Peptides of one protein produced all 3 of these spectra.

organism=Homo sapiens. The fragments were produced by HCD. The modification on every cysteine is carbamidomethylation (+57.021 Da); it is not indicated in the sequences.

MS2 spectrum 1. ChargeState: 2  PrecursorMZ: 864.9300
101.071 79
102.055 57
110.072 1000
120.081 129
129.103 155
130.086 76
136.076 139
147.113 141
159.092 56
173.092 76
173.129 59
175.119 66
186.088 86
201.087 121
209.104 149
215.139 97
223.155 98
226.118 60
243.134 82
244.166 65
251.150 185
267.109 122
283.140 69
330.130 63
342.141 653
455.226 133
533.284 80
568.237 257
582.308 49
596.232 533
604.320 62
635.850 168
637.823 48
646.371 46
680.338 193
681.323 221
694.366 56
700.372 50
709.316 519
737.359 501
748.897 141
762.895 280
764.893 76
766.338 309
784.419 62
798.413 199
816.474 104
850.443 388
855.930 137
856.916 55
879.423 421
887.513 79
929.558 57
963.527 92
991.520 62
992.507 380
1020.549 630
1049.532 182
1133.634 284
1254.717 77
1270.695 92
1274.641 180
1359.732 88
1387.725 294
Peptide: AEEEHLGILGPQLHAD (very strong, 99%)
Peak labels:
101.071 79 <immonium Q>
102.055 57 <immonium E>
110.072 1000 <immonium H>
120.081 129 <unknown>
129.103 155 <unknown>
130.086 76 <unknown>
136.076 139 <unknown>
147.113 141 <unknown>
159.092 56 <unknown>
173.092 76 <a2>
173.129 59 <unknown>
175.119 66 <unknown>
186.088 86 <unknown>
201.087 121 <b2>
209.104 149 <internal HA>
215.139 97 <unknown>
223.155 98 <internal HL-CO>
226.118 60 <internal PQ>
243.134 82 <unknown>
244.166 65 <unknown>
251.150 185 <internal HL>
267.109 122 <internal EH>
283.140 69 <internal GPQ>
330.130 63 <b3>
342.141 653 <y3>
455.226 133 <y4>
533.284 80 <unknown>
568.237 257 <a5>
582.308 49 <unknown>
596.232 533 <b5>
604.320 62 <unknown>
635.850 168 <y12²⁺>
637.823 48 <b12²⁺>
646.371 46 <unknown>
680.338 193 <y6>
681.323 221 <a6>
694.366 56 <b13²⁺>
700.372 50 <y13²⁺>
709.316 519 <b6>
737.359 501 <y7>
748.897 141 <unknown>
762.895 280 <b14²⁺>
764.893 76 <y14²⁺>
766.338 309 <b7>
784.419 62 <unknown>
798.413 199 <b15²⁺>
816.474 104 <unknown>
850.443 388 <y8>
855.930 137 <parent-H2O²⁺>
856.916 55 <unknown>
879.423 421 <b8>
887.513 79 <unknown>
929.558 57 <unknown>
963.527 92 <y9>
991.520 62 <unknown>
992.507 380 <b9>
1020.549 630 <y10>
1049.532 182 <b10>
1133.634 284 <y11>
1254.717 77 <unknown>
1270.695 92 <y12>
1274.641 180 <b12>
1359.732 88 <a13>
1387.725 294 <b13>

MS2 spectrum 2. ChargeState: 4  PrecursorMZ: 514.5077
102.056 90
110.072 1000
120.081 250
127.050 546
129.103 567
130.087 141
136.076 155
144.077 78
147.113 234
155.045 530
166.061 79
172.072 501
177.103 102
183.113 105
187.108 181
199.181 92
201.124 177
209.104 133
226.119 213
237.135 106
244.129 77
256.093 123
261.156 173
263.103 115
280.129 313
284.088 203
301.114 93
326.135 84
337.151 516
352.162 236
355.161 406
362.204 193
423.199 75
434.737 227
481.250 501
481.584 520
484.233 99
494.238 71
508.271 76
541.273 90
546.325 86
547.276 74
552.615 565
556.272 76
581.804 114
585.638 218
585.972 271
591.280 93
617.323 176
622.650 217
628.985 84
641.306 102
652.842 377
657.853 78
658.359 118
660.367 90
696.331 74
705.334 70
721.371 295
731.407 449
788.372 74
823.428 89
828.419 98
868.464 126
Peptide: GNEVDVHAAFFHGQALTNK (very strong, 99%)
Peak labels:
102.056 90 <immonium E>
110.072 1000 <immonium H>
120.081 250 <immonium F>
127.050 546 <unknown>
129.103 567 <y1-H2O>
130.087 141 <y1-NH3>
136.076 155 <unknown>
144.077 78 <a2>
147.113 234 <y1>
155.045 530 <b2-NH3>
166.061 79 <unknown>
172.072 501 <b2>
177.103 102 <unknown>
183.113 105 <unknown>
187.108 181 <unknown>
199.181 92 <unknown>
201.124 177 <unknown>
209.104 133 <internal HA>
226.119 213 <unknown>
237.135 106 <internal VH>
244.129 77 <y2-NH3>
256.093 123 <unknown>
261.156 173 <y2>
263.103 115 <unknown>
280.129 313 <unknown>
284.088 203 <b3-NH3>
301.114 93 <b3>
326.135 84 <unknown>
337.151 516 <unknown>
352.162 236 <internal DVH>
355.161 406 <unknown>
362.204 193 <y3>
423.199 75 <internal DVHA>
434.737 227 <y8²⁺>
481.250 501 <y13³⁺>
481.584 520 <y13³⁺ 13C>
484.233 99 <unknown>
494.238 71 <unknown>
508.271 76 <y9²⁺>
541.273 90 <unknown>
546.325 86 <y5>
547.276 74 <unknown>
552.615 565 <y15³⁺>
556.272 76 <unknown>
581.804 114 <y10²⁺>
585.638 218 <y16³⁺>
585.972 271 <y16³⁺ 13C>
591.280 93 <unknown>
617.323 176 <y11²⁺>
622.650 217 <unknown>
628.985 84 <unknown>
641.306 102 <unknown>
652.842 377 <y12²⁺>
657.853 78 <unknown>
658.359 118 <unknown>
660.367 90 <unknown>
696.331 74 <unknown>
705.334 70 <unknown>
721.371 295 <y13²⁺>
731.407 449 <y7>
788.372 74 <unknown>
823.428 89 <unknown>
828.419 98 <y15²⁺>
868.464 126 <y8>

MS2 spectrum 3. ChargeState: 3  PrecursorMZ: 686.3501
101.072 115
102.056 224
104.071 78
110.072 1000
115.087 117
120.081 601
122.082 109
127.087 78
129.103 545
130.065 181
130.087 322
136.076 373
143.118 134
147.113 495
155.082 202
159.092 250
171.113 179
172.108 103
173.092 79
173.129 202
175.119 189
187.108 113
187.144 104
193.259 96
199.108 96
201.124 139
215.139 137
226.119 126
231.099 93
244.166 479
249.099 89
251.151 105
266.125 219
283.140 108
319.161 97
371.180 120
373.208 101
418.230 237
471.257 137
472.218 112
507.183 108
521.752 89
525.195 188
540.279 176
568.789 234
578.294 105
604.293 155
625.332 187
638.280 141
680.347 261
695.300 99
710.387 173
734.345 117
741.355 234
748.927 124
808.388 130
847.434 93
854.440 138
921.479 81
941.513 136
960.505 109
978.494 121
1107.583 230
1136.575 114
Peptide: EEEHLGILGPQLHADVGDK (very strong, 99%)
Peak labels:
101.072 115 <immonium Q>
102.056 224 <a1>
104.071 78 <unknown>
110.072 1000 <immonium H>
115.087 117 <unknown>
120.081 601 <unknown>
122.082 109 <unknown>
127.087 78 <internal GP-CO>
129.103 545 <y1-H2O>
130.065 181 <unknown>
130.087 322 <y1-NH3>
136.076 373 <unknown>
143.118 134 <internal LG-CO>
147.113 495 <y1>
155.082 202 <internal GP>
159.092 250 <unknown>
171.113 179 <internal LG>
172.108 103 <unknown>
173.092 79 <unknown>
173.129 202 <unknown>
175.119 189 <unknown>
187.108 113 <unknown>
187.144 104 <unknown>
193.259 96 <unknown>
199.108 96 <unknown>
201.124 139 <unknown>
215.139 137 <unknown>
226.119 126 <internal PQ>
231.099 93 <a2>
244.166 479 <unknown>
249.099 89 <unknown>
251.151 105 <internal HL>
266.125 219 <unknown>
283.140 108 <internal GPQ>
319.161 97 <y3>
371.180 120 <y7²⁺>
373.208 101 <unknown>
418.230 237 <y4>
471.257 137 <unknown>
472.218 112 <unknown>
507.183 108 <b4-H2O>
521.752 89 <unknown>
525.195 188 <b4>
540.279 176 <y10²⁺>
568.789 234 <y11²⁺>
578.294 105 <unknown>
604.293 155 <y6>
625.332 187 <y12²⁺>
638.280 141 <b5>
680.347 261 <parent-H2O³⁺>
695.300 99 <b6>
710.387 173 <y14²⁺>
734.345 117 <unknown>
741.355 234 <y7>
748.927 124 <unknown>
808.388 130 <b7>
847.434 93 <unknown>
854.440 138 <y8>
921.479 81 <b8>
941.513 136 <unknown>
960.505 109 <unknown>
978.494 121 <b9>
1107.583 230 <unknown>
1136.575 114 <y11>

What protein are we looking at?
Ceruloplasmin (CP, P00450).

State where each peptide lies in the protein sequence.
GNEVDVHAAFFHGQALTNK (289-307), AEEEHLGILGPQLHAD (800-815), EEEHLGILGPQLHADVGDK (801-819).

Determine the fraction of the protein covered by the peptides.
Covered residues: 39/1065 (4%).